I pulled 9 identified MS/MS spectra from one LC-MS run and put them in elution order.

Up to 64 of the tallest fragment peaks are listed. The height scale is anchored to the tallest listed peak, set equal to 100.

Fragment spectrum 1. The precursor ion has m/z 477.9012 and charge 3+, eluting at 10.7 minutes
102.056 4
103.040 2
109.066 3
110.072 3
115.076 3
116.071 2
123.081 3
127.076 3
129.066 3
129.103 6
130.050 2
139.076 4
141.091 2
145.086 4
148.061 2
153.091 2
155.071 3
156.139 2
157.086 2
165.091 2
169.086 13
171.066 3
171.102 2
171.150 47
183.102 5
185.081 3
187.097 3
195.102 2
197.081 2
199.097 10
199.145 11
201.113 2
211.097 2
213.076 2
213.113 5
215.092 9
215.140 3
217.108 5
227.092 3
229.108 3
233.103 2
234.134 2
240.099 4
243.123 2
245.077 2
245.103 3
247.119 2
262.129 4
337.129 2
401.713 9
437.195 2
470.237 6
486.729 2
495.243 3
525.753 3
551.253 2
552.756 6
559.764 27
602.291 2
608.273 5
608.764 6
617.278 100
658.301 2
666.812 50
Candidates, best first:
1) VVDSNDRERVNE [0.90]
Matched peaks: immonium E = 102.056, y1-H2O = 130.050, y1 = 148.061, a2 = 171.150, b2 = 199.145, y2-NH3 = 245.077, y6^2 = 401.713, y9-NH3^2 = 551.253, y9^2 = 559.764, y10-H2O^2 = 608.273, y10-NH3^2 = 608.764, y10^2 = 617.278, y11-NH3^2 = 658.301, y11^2 = 666.812

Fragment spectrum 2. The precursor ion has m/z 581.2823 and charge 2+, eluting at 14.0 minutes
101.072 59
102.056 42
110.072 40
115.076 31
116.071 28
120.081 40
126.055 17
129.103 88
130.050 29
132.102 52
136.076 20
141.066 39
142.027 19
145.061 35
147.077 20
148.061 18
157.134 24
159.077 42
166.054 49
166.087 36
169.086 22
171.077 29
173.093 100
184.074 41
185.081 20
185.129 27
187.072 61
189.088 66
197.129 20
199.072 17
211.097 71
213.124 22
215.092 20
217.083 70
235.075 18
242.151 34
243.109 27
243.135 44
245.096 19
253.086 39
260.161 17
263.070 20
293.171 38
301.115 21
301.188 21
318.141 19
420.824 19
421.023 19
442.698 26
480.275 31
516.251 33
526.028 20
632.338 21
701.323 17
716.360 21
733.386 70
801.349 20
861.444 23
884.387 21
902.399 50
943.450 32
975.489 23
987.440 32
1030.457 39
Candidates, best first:
1) ADNQTRDTQL [0.99]
Matched peaks: immonium Q = 101.072, y1 = 132.102, a2 = 159.077, b2 = 187.072, y2-H2O = 242.151, y2-NH3 = 243.135, y2 = 260.161, b3 = 301.115, b8-H2O^2 = 442.698, y5 = 632.338, y6-NH3 = 716.360, y6 = 733.386, b7 = 801.349, y7 = 861.444, b8-H2O = 884.387, b8 = 902.399, y8 = 975.489, b9 = 1030.457

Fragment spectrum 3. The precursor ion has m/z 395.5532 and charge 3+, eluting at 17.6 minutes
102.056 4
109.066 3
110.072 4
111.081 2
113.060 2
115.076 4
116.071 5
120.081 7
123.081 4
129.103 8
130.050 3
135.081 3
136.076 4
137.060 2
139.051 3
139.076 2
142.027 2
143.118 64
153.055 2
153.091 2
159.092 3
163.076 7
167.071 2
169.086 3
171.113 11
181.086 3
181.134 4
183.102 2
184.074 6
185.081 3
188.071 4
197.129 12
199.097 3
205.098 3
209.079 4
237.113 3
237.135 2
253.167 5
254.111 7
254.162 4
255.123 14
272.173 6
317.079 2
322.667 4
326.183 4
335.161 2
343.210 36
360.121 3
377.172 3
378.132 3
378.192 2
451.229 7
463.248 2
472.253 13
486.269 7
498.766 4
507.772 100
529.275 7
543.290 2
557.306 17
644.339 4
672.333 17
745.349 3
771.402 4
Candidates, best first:
1) AVLRTDGEPRA [0.90]
Matched peaks: immonium E = 102.056, a2 = 143.118, b2 = 171.113, internal PR = 254.162, y3-NH3 = 326.183, y3 = 343.210, y8^2 = 451.229, y4 = 472.253, internal LRTD = 486.269, y9-H2O^2 = 498.766, y9^2 = 507.772, y5 = 529.275, y10^2 = 557.306, y7 = 745.349

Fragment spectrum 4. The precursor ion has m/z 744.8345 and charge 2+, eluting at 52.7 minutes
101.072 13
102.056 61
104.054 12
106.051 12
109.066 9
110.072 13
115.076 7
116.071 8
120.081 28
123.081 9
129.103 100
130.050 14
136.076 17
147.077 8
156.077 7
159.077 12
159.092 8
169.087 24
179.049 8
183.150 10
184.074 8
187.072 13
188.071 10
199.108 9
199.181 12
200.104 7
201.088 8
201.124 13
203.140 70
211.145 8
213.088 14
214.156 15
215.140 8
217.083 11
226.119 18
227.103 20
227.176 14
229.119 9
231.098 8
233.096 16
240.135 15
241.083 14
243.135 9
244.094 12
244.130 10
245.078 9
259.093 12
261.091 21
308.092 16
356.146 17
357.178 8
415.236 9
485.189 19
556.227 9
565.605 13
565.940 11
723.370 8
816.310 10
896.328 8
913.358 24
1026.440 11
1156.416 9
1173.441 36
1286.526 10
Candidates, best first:
1) MEPEEEANGGEILA [0.90]
Matched peaks: immonium E = 102.056, immonium M = 104.054, y2 = 203.140, a2 = 233.096, b2 = 261.091, b7 = 816.310, b11-NH3 = 1156.416, b11 = 1173.441, b12 = 1286.526

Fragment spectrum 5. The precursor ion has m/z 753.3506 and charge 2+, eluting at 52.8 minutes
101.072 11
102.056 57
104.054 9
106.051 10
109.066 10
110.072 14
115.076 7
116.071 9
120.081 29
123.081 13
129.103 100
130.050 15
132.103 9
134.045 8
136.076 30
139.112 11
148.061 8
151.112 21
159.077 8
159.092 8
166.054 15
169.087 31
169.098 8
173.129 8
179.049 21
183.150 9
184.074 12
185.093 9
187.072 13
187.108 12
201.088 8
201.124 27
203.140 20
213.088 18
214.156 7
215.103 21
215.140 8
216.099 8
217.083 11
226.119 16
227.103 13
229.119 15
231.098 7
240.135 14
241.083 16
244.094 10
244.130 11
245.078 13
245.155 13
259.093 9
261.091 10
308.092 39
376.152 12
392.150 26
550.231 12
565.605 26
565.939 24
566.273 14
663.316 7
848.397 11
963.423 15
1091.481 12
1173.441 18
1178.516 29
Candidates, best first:
1) VDISQDNALRDEM [0.90]
Matched peaks: immonium Q = 101.072, immonium E = 102.056, immonium M = 104.054, a2 = 187.108, b2 = 215.103, y2-H2O = 261.091, y4 = 550.231, y5 = 663.316, y7 = 848.397, y8 = 963.423, y9 = 1091.481, y10 = 1178.516

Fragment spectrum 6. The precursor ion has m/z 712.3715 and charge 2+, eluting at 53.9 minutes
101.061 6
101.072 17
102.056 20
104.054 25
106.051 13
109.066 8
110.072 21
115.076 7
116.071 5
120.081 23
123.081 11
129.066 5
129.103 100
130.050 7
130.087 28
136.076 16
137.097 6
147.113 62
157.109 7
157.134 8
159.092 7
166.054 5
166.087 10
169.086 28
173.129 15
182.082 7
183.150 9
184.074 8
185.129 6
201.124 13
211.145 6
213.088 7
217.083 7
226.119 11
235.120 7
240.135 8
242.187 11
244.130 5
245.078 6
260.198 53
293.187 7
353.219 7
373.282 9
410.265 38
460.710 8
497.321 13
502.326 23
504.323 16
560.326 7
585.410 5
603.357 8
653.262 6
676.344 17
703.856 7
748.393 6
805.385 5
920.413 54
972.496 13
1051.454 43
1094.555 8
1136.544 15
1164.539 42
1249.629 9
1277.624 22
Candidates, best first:
1) RQYLDEDMLLK [0.99]
Matched peaks: immonium Q = 101.072, immonium E = 102.056, immonium M = 104.054, y1-H2O = 129.103, y1-NH3 = 130.087, immonium Y = 136.076, y1 = 147.113, internal DE-CO = 217.083, y2-H2O = 242.187, internal DE = 245.078, y2 = 260.198, y3 = 373.282, b7^2 = 460.710, y4 = 504.323, b5 = 676.344, p-NH3^2 = 703.856, y6 = 748.393, b6 = 805.385, b7 = 920.413, b8 = 1051.454, a9 = 1136.544, b9 = 1164.539, y10-H2O = 1249.629, b10 = 1277.624

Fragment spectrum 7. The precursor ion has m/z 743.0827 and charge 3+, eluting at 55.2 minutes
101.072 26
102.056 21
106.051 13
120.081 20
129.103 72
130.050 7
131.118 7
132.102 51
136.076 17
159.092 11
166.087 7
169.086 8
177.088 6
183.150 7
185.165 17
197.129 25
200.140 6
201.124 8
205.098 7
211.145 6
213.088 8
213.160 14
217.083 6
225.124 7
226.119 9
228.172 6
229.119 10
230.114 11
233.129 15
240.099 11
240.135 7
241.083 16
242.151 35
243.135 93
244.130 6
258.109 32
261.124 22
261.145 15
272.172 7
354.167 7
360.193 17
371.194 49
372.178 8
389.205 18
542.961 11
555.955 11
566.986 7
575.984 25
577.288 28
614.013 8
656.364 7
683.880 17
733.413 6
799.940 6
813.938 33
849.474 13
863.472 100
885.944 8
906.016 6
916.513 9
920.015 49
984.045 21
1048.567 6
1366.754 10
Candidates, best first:
1) VKDKAGPHKEIYPYVIQEL [0.90]
Matched peaks: immonium Q = 101.072, immonium E = 102.056, y1 = 132.102, immonium Y = 136.076, internal VI-CO = 185.165, internal KA = 200.140, b2-NH3 = 211.145, internal VI = 213.160, internal AGP = 226.119, b2 = 228.172, internal QE-CO = 230.114, internal YP-CO = 233.129, internal QE-H2O = 240.099, internal IQ = 242.151, y2-H2O = 243.135, internal KD = 244.130, internal QE = 258.109, internal YP = 261.124, y2 = 261.145, internal PYV = 360.193, y3-H2O = 371.194, y3-NH3 = 372.178, y3 = 389.205, b12^2 = 683.880, b14^2 = 813.938, b15^2 = 863.472, b16^2 = 920.015, b17^2 = 984.045, b18^2 = 1048.567, b12 = 1366.754

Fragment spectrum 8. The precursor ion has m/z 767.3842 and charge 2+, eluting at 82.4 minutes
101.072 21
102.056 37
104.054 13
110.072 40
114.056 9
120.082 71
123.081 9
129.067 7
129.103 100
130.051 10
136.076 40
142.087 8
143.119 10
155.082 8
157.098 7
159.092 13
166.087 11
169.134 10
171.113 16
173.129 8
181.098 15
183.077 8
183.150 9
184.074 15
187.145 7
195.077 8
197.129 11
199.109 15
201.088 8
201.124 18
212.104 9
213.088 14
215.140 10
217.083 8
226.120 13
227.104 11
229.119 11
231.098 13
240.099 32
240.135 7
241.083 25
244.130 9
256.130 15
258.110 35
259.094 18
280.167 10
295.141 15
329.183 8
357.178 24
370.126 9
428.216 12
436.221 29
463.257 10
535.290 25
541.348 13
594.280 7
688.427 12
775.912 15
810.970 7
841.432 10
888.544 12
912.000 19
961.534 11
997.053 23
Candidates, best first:
1) EEEEESILDTVLK [0.90]
Matched peaks: a1 = 102.056, y1-H2O = 129.103, a2 = 231.098, b2-H2O = 241.083, b2 = 259.094, b3-H2O = 370.126, y6 = 688.427, y8 = 888.544

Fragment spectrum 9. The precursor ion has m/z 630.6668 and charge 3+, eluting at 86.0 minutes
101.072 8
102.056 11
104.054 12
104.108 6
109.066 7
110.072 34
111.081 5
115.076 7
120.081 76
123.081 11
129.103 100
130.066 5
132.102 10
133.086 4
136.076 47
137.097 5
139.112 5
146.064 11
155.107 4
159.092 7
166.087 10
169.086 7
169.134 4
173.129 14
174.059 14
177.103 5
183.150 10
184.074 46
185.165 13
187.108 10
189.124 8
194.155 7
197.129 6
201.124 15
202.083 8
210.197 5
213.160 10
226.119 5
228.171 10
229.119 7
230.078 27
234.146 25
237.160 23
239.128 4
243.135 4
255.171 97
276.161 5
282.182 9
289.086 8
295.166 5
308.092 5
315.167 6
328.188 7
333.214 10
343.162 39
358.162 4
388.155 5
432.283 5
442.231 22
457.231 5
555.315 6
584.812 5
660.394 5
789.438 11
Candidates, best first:
1) NDLVISDGSSLEDLVVKS [0.99]
Matched peaks: immonium E = 102.056, a2 = 202.083, b2 = 230.078, y2 = 234.146, a3 = 315.167, y3 = 333.214, b3 = 343.162, y4 = 432.283, b4 = 442.231, b5 = 555.315, y6 = 660.394, y7 = 789.438

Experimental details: This one is from Mus musculus. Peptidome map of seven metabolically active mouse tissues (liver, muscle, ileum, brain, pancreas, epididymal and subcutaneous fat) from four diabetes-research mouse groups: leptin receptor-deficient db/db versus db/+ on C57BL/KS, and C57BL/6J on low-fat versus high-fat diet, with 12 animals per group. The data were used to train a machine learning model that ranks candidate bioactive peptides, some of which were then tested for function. Conditions of this sample: material: brain; strain: C57BL/KS; genotype: Lepr db/+; health: lean control; time: age 15 weeks. The analysis was done without digesting the sample with a protease. Which fragmentation method? HCD.